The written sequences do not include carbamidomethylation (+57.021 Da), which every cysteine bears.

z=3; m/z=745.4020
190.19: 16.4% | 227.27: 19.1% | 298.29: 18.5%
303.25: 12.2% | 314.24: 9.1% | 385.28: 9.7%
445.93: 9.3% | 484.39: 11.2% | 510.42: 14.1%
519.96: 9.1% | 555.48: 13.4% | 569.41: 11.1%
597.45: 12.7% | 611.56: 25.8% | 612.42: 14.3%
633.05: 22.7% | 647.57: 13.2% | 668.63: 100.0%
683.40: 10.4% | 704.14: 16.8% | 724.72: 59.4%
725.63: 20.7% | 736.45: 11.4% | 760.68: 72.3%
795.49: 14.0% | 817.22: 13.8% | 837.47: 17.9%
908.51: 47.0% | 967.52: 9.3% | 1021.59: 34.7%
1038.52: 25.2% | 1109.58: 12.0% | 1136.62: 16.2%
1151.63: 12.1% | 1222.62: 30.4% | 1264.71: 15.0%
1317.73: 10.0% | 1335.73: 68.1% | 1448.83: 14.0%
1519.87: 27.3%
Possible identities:
1) LLAPDPETAIDQALALAEVIGGG (prob. 99%)
Modified residues: none | Calculated monoisotopic mass: 2233.1842 Da | Matched intensity: 68% | Bonds covered: 15 of 22 | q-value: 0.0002 | Neutral mass: 2233.184 Da | Order taken from the database: P4-D5, P6-E7, A17-V19
Peak labels:
- 190.19: y_3
- 303.25: y_4
- 227.27: b_2
- 298.29: b_3
- 510.42: b_5
- 736.45: b_7
- 837.47: b_8
- 908.51: b_9
- 1021.59: b_10
- 1136.62: b_11
- 1264.71: b_12
- 633.05: b_12^2
- 1335.73: b_13
- 668.63: b_13^2
- 1448.83: b_14
- 724.72: b_14^2
- 1519.87: b_15
- 760.68: b_15^2
- 817.22: b_16^2
- 1317.73: b_13-H2O

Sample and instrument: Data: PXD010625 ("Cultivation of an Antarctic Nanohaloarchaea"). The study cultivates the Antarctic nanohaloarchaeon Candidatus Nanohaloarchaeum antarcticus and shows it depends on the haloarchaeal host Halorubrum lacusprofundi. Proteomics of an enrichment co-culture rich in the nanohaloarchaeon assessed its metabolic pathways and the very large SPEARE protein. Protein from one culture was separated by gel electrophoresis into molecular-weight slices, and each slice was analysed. Conditions of this sample: run type: fraction series; organism: Candidatus Nanohaloarchaeum antarcticus with Halorubrum lacusprofundi (enrichment co-culture); material: cells (whole cell protein extract); extract: SDS-PAGE gel slice, in-gel trypsin digest; fraction: gel slice 52-95 kDa. Proteolysis: trypsin. Spectra from Orbitrap Fusion Lumos. MS2 resolution: low (0.5 m/z tolerance).